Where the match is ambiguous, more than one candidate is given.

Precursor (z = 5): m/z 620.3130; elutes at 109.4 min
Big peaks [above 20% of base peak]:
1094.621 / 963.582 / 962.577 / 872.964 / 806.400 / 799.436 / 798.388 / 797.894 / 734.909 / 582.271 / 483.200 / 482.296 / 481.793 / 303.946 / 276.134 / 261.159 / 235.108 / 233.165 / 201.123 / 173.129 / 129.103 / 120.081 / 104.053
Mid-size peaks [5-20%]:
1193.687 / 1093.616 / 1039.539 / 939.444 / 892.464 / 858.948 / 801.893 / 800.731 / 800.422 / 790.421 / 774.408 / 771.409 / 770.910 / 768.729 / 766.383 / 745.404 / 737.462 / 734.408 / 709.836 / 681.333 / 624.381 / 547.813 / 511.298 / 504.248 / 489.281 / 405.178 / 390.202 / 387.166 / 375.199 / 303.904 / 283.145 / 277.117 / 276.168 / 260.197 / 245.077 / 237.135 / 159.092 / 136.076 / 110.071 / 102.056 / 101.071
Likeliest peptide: HVMDVVDEELSKLALLDNHSSEFNVTR - 0.90
Modifications: none
Theoretical neutral mass: 3096.5186 Da
Precursor mass error: +3.2 ppm
Share of listed intensity explained: 27%
Bonds covered: 10 of 26
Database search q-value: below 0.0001
Protein match: Lon protease homolog, mitochondrial (Lonp1, Q8CGK3)
Species: Mus musculus
Neutral mass: 3096.529 Da
Ions assigned: y2 = 276.168, y4 = 489.281, y8 = 939.444, y12²⁺ = 709.836, y13²⁺ = 766.383, y14²⁺ = 801.893, y21³⁺ = 806.400, b2 = 237.135, b4 = 483.200, b5 = 582.271, b6 = 681.333, imm E = 102.056, imm M = 104.053, imm H = 110.071, imm F = 120.081
Looks chimeric with: IFEFQVMPQLLNHLK (3+, m/z 619.68): y2 = 260.197, b2 = 261.159, b3 = 390.202, y4 = 511.298, y5 = 624.381, y6 = 737.462, y8 = 962.577, y9 = 1093.616

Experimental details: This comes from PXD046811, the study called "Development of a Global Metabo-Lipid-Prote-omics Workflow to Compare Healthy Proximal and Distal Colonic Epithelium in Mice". Organism of origin: Mus musculus. Protein cleavage by trypsin. MS/MS on Q Exactive HF-X, fragmentation by HCD.